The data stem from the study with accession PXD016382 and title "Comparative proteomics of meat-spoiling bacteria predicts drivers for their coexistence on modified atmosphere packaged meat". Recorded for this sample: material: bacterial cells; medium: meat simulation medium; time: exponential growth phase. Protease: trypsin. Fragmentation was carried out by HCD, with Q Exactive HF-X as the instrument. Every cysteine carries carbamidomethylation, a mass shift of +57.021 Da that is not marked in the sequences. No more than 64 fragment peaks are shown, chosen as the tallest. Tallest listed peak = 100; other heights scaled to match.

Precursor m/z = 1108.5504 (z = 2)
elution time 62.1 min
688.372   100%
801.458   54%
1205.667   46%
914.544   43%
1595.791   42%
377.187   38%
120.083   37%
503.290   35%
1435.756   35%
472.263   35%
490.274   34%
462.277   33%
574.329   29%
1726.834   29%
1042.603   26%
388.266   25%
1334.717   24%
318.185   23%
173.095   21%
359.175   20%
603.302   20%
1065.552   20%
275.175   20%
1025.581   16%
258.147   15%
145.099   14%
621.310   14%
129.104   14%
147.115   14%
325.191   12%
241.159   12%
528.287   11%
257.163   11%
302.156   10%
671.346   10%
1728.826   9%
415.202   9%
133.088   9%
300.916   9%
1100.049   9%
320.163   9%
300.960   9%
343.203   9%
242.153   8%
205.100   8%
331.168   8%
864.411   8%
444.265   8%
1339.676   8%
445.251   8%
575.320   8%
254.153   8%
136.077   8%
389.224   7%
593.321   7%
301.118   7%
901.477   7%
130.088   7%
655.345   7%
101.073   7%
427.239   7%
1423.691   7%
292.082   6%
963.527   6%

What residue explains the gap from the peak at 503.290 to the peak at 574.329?
A gap of 71.039 fits alanine (A), residue mass 71.037.

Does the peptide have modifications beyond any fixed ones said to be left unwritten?
No, none.

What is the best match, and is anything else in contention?
TAFGLMCTEYQLINADLQK 0.90

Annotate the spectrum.
y1 147.115; y2 275.175; y3 388.266; y4 503.290; y5 574.329; y6 688.372; y7 801.458; y8 914.544; y9 1042.603; y10 1205.667; y11 1334.717; y12 1435.756; y13 1595.791; y14 1726.834; b2 173.095; b3 320.163; b4 377.187; b5 490.274; b6 621.310; y1-H2O 129.104; y1-NH3 130.088; y2-H2O 257.163; y2-NH3 258.147; y6-NH3 671.346; y9-NH3 1025.581; b3-H2O 302.156; b4-H2O 359.175; b5-H2O 472.263; b6-H2O 603.302; a2 145.099; a5 462.277; a6 593.321; precursor-NH3^2+ 1100.049; int FG 205.100; int QL 242.153; int MC 292.082; int NAD 301.118; int FGL 318.185; int AFGL 389.224; immonium Q 101.073; immonium F 120.083; immonium Y 136.077

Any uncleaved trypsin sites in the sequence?
No, none.

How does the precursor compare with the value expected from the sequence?
By calculation the m/z is 1108.5399, which means an error of +9.4 ppm.

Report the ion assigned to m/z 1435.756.
m/z 1435.756 corresponds to y12, i.e. the last 12 residues (TEYQLINADLQK), charge 1+.